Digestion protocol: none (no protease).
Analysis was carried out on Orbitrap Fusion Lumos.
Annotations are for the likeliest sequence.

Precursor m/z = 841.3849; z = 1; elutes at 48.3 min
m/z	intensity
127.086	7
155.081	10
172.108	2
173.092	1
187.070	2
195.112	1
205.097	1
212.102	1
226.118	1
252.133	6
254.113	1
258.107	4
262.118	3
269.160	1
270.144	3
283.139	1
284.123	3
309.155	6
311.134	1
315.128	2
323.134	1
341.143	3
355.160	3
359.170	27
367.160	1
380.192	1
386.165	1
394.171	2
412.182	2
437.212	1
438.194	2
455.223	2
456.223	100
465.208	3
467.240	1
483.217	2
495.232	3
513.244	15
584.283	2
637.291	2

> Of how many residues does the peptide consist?
Length: 9 residues.

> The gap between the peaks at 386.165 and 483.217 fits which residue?
A residue mass of 97.053, that of proline (P), matches the observed gap of 97.052.

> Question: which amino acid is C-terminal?
W (tryptophan).

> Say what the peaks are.
127.086 (int(GP-CO)), 155.081 (int(GP)), 187.070 (b_2), 195.112 (int(PP)), 205.097 (y_1), 226.118 (int(AGP)), 252.133 (int(GPP)), 258.107 (b_3), 262.118 (y_2), 309.155 (int(GPPG)), 311.134 (b_4-H2O), 359.170 (y_3), 386.165 (b_5), 455.223 (a_6), 456.223 (y_4), 465.208 (b_6-H2O), 483.217 (b_6), 513.244 (y_5), 584.283 (y_6), 637.291 (b_8)

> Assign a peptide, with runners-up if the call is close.
1. GEAAGPPGW [0.99]

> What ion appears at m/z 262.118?
The identity of the m/z 262.118 peak is y_2: the last 2 residues (GW), charge 1+.

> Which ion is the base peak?
Peak at m/z 456.223, assigned y_4: the last 4 residues (PPGW), charge 1+.

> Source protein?
Bromo adjacent homology domain-containing 1 protein (BAHD1, Q8TBE0), residues 267 to 275.

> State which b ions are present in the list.
b2, b3, b5, b6 and b8.